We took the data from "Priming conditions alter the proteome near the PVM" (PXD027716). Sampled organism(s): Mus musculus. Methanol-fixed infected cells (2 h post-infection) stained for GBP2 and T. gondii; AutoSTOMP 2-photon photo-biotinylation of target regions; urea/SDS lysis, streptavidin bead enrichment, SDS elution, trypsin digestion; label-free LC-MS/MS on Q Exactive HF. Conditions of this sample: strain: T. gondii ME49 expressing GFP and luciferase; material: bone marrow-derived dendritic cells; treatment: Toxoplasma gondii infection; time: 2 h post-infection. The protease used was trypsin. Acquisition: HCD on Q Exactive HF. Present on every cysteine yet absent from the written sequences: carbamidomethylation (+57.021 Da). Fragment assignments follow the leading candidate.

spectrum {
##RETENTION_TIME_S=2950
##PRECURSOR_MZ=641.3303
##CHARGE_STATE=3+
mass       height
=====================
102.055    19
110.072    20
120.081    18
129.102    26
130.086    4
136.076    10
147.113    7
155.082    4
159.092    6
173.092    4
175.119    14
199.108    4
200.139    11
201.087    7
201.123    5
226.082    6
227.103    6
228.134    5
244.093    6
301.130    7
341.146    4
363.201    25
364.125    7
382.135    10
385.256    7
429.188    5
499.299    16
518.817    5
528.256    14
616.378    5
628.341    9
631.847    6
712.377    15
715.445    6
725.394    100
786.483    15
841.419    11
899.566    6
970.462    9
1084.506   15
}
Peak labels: 102.055: imm E, 110.072: imm H, 136.076: imm Y, 173.092: internal AE-CO, 175.119: y1, 199.108: internal PE-CO, 200.139: internal QV-CO, 201.087: internal AE, 226.082: internal EN-H2O, 227.103: internal PE, 228.134: internal QV, 244.093: internal EN, 301.130: b2, 341.146: internal PEN, 363.201: y6++, 385.256: y3, 429.188: b3, 499.299: y4, 528.256: b4, 628.341: y5, 712.377: b6, 725.394: y6, 841.419: b7, 970.462: b8, 1084.506: b9
Interpretation: HYQVLAEENIPENPLR, probability 99%
Theoretical neutral mass: 1920.9694 Da | Precursor error: -0.2 ppm | Share of listed intensity explained: 73% | Bond coverage: 12 of 15 | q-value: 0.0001